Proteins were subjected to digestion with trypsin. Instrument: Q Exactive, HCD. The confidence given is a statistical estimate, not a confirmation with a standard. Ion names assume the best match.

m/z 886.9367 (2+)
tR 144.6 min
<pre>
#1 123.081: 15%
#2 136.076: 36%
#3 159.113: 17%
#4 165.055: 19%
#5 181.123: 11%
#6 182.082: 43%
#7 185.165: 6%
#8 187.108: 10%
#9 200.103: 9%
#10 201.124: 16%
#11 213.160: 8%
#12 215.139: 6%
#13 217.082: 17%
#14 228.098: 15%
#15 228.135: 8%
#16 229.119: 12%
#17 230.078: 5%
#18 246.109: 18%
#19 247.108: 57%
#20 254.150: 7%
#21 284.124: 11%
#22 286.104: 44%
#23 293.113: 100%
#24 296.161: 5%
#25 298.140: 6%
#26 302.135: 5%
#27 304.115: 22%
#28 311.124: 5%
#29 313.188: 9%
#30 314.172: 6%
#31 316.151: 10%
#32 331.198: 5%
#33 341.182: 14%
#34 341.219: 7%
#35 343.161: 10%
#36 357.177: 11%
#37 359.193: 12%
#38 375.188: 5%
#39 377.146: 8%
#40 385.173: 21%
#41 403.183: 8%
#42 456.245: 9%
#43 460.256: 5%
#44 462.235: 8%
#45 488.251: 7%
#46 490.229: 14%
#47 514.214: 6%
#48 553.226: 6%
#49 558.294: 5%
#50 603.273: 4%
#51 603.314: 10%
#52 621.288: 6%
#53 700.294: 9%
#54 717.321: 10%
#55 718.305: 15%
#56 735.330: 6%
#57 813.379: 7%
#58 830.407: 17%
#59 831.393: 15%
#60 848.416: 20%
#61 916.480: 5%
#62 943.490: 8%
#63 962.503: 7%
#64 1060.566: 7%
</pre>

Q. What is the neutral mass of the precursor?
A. (m/z − 1.00728) × 2 = 1771.859 Da.

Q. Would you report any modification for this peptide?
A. No modification to report.

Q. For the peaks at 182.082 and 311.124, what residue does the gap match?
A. Difference 129.042, in line with glutamate (E) (residue mass 129.043).

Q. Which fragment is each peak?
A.
- y2-H2O, 293.113
- TDS-H2O internal, 286.104
- y1, 182.082
- imm. Y, 136.076
- TDS internal, 304.115
- b8, 848.416
- b3, 246.109
- SV-CO internal, 159.113
- b8-H2O, 830.407
- TD internal, 217.082
- VT internal, 201.124
- b3-H2O, 228.098
- b7-NH3, 718.305
- b8-NH3, 831.393
- IFDN internal, 490.229
- b4-H2O, 341.182
- VE internal, 229.119
- b4, 359.193
- DSV-H2O internal, 284.124
- b7-H2O, 717.321
- SV internal, 187.108
- DNI internal, 343.161
- VTD internal, 316.151
- DNIL internal, 456.245
- b9-H2O, 943.490
- NI internal, 228.135
- FDN internal, 377.146
- VTDS internal, 403.183
- LV internal, 213.160
- b5-H2O, 488.251
- NIL internal, 341.219
- b10, 1060.566
- VTD-H2O internal, 298.140
- b7, 735.330
- b6, 621.288
- TI internal, 215.139
- LV-CO internal, 185.165
- y2, 311.124
- a4, 331.198
- DN internal, 230.078
- DSV internal, 302.135
- b6-H2O, 603.273

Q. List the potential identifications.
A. SGTIFDNILVTDSVEY
ID confidence: very high, 99%
Other candidates: none

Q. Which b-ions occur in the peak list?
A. b3, b4, b6, b7, b8 and b10.